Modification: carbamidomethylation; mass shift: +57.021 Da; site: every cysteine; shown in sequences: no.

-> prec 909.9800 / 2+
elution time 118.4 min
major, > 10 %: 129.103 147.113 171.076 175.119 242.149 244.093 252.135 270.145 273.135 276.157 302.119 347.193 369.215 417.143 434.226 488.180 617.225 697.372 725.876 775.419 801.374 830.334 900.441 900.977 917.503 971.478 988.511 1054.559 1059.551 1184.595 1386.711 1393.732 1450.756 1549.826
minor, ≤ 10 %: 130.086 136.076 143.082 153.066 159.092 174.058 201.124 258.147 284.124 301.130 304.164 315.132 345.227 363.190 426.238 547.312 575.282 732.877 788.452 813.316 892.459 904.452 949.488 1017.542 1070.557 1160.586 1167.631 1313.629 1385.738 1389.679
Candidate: [Acetyl]-AGVVGPELHEQLLSAEK (prob. 0.99)
Molecular formula: C80H131N21O27
Cleavages seen: 13 of 16
Neutral mass: 1817.945 Da
Order not shown by the fragments: A1-G2, P6-E7, Q11-L12
Fragment ions:
| m/z | ion |
|---|---|
| 270.145 | b3 |
| 1450.756 | y13 |
| 171.076 | b2 |
| 1393.732 | y12 |
| 725.876 | y13 2+ |
| 434.226 | y4 |
| 1054.559 | y9 |
| 775.419 | y14 2+ |
| 369.215 | b4 |
| 242.149 | a3 |
| 147.113 | y1 |
| 129.103 | y1-H2O |
| 917.503 | y8 |
| 900.977 | p-H2O 2+ |
| 697.372 | y12 2+ |
| 276.157 | y2 |
| 252.135 | b3-H2O |
| 1549.826 | y14 |
| 347.193 | y3 |
| 284.124 | internal GPE |
| 1167.631 | y10 |
| 130.086 | y1-NH3 |
| 143.082 | a2 |
| 426.238 | b5 |
| 153.066 | b2-H2O |
| 258.147 | y2-H2O |
| 788.452 | y7 |
| 201.124 | internal LS |
| 1385.738 | b13 |
| 547.312 | y5 |

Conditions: The sample comes from Homo sapiens. Cells lysed in SDS buffer, briefly run on NuPAGE gel, in-gel trypsin digestion; nanoACQUITY UPLC BEH C18 245 min gradient, Q Exactive Plus or HF, top-20 DDA; MaxQuant LFQ. Recorded for this sample: strain: OVISE; material: cultured cells; genotype: ARID1A mutant with tet-inducible wild-type ARID1A; treatment: doxycycline (ARID1A induction); dose: 1 µg/ml; time: 96 h; medium: RPMI 1640 with 10% fetal calf serum. Protein cleavage by trypsin. Fragmentation type: HCD.